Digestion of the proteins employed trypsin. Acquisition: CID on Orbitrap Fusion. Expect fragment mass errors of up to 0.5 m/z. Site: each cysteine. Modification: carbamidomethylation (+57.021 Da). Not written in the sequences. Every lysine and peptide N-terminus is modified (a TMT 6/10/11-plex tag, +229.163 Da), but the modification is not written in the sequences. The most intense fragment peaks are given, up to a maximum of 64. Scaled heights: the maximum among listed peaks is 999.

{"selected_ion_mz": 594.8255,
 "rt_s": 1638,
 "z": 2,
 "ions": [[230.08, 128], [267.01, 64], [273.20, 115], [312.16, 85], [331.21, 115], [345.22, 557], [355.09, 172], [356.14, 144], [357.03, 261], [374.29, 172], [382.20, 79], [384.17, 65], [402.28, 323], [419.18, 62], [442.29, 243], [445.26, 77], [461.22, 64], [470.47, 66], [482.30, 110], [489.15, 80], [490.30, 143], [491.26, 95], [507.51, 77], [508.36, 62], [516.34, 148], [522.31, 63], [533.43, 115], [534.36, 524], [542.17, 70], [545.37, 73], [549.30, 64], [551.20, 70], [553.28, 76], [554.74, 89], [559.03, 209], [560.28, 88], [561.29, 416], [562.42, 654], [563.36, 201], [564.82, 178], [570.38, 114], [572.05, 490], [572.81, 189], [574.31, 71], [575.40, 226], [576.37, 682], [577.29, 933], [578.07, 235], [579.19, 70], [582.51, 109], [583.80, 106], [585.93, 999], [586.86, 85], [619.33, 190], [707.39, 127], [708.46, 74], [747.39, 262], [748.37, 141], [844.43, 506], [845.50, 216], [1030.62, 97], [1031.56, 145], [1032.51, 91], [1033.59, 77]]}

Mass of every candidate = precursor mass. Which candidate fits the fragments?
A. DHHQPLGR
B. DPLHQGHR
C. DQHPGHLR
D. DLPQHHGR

A, i.e. DHHQPLGR. Counting the matched b and y ions gives 10 for A, 7 for B, 6 for C and 3 for D.

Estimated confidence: confident, 98%
Assigned peaks:
- 442.29: y4+
- 570.38: y5+
- 707.39: y6+
- 844.43: y7+
- 482.30: b2+
- 619.33: b3+
- 747.39: b4+
- 553.28: y5-NH3+
- 345.22: y3+ or b1+
- 585.93: prec-H2O++
- 708.46: y6+ isotope
- 748.37: b4+ isotope
- 845.50: y7+ isotope